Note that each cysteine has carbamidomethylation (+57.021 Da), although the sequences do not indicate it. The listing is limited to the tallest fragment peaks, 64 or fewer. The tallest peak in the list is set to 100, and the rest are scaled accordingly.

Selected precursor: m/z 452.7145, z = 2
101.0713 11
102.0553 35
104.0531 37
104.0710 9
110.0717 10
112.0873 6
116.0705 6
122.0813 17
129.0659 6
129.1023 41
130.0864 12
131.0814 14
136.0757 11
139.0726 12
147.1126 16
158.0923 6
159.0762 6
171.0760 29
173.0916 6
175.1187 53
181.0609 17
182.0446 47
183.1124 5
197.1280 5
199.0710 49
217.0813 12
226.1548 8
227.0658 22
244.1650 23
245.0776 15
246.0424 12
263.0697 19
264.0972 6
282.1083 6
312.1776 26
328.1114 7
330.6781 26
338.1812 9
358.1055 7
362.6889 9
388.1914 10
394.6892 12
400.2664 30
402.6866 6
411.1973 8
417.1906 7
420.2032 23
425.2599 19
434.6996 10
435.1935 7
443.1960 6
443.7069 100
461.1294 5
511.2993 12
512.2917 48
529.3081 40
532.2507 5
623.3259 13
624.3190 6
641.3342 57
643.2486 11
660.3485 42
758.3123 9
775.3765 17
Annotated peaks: 443.7069 (parent-H2O 2+); 660.3485 (y5); 129.1023 (y1-H2O); 529.3081 (y4); 104.0531 (M immonium); 102.0553 (a1); 400.2664 (y3); 330.6781 (y5 2+); 244.1650 (y2); 227.0658 (b2-H2O); 775.3765 (y6); 147.1126 (y1); 245.0776 (b2); 217.0813 (a2); 130.0864 (y1-NH3); 511.2993 (y4-H2O); 643.2486 (b5-H2O); 388.1914 (y6 2+); 758.3123 (b6); 226.1548 (y2-H2O); 417.1906 (MER internal); 358.1055 (b3-H2O); 112.0873 (R-NH3 immonium)
Candidate sequences:
1. EDMERPK (very strong)
Modifications: none
Formula: C36H61N11O14S
Precursor mass error: +2.7 ppm
Bond coverage: 6 of 6
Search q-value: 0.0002
Residues the ladder does not order: none

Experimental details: Species: Marchantia polymorpha. Recorded for this sample: run type: fraction series; material: thallus with rhizoids; pooled conditions: Tak-1, Tak-2, Mpfer-1, Mpmri-1; extract: strong cation exchange fractionation; fraction: SCX fraction 6. The sample was digested using trypsin. Mass spectrometer: Q Exactive Plus. Fragmentation method: HCD.